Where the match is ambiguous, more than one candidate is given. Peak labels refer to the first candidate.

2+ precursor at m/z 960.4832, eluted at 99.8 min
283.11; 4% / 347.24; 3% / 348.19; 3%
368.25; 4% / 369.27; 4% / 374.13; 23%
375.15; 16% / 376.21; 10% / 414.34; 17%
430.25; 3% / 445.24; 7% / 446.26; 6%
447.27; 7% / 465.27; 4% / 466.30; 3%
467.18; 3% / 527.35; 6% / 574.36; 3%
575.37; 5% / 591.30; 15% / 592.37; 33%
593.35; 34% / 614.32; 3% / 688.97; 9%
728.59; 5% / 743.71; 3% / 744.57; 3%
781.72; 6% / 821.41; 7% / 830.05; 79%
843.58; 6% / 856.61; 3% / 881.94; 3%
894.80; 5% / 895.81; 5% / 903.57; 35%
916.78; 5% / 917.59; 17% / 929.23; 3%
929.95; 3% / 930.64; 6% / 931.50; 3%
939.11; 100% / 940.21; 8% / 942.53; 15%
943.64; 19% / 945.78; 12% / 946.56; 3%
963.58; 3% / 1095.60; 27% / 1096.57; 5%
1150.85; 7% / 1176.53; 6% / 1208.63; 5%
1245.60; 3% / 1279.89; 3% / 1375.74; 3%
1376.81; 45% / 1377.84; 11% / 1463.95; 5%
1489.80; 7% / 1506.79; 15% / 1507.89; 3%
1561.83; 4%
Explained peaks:
414.34 y4
728.59 y7 +SNI
843.58 y8 +D
1095.60 y10 +HD
1208.63 y11 +I
1376.81 y13 +PA
688.97 y13^2
1561.83 y15 +GQ
830.05 y16^2 +P
903.57 y17^2 +F
1506.79 b14
1375.74 b13-H2O
1489.80 b14-NH3
1096.57 y10 isotope
1377.84 y13 isotope
1507.89 b14 isotope
Candidates:
#1 [Carbamyl]-AFPGQPAIHDDSNIPGLK, more likely than not, 80%
#2 something unlisted, less likely, 20%

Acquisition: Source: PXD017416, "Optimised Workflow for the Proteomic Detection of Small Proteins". This sample is of Bacillus subtilis subsp. subtilis str. 168 origin. Recorded for this sample: strain: 168 trp+; material: cells; extract: Lys-C digest; method: LTQ Orbitrap Elite, CID. How were the ions fragmented? By CID. Fragment masses are of low resolution, good to about 0.5 m/z.